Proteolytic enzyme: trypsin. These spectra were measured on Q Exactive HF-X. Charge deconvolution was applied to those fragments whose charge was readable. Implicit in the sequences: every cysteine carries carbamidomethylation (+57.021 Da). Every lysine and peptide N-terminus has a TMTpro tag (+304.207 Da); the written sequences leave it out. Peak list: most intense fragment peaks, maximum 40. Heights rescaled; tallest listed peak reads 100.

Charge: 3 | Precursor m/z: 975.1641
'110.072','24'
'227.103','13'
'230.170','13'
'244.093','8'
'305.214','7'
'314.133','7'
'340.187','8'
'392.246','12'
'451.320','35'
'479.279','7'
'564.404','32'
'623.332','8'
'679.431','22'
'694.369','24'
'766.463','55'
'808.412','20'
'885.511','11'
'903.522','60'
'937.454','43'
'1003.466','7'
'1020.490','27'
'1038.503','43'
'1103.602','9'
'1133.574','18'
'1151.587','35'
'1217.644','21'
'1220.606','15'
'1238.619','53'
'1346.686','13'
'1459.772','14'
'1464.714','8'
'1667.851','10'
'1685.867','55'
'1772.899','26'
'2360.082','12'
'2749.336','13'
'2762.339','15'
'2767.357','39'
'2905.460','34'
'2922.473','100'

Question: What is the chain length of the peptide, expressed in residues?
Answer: Residues: 22.

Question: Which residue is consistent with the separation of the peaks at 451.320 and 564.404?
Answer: The residue matching the gap of 113.084 is leucine or isoleucine (L/I), residue mass 113.084.

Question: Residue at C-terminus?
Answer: It is lysine (K).

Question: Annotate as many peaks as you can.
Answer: y(1) = 451.320, y(2) = 564.404, y(3) = 679.431, y(4) = 766.463, y(5) = 903.522, y(7) = 1103.602, y(8) = 1217.644, y(9) = 1346.686, y(10) = 1459.772, y(12) = 1685.867, y(13) = 1772.899, b(1) = 392.246, b(2) = 479.279, b(4) = 623.332, b(5) = 694.369, b(6) = 808.412, b(7) = 937.454, b(8) = 1038.503, b(9) = 1151.587, b(10) = 1238.619, b(12) = 1464.714, b(20) = 2360.082, y(5)-H2O = 885.511, y(12)-H2O = 1667.851, b(8)-H2O = 1020.490, b(9)-H2O = 1133.574, b(10)-H2O = 1220.606, int PE = 227.103, int NE = 244.093, int SPE = 314.133, int PEL = 340.187, Imm-H = 110.072, whole tag = 305.214

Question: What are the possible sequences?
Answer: SSSGANETLSPELENEAHSDIK
Confidence: 99%

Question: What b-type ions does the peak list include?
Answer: b1, b2, b4, b5, b6, b7, b8, b9, b10, b12 and b20.

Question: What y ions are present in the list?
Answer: y1, y2, y3, y4, y5, y7, y8, y9, y10, y12 and y13.

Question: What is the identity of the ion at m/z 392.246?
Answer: The annotation at m/z 392.246 is b(1), which stands for the first residue (S), charge 1+.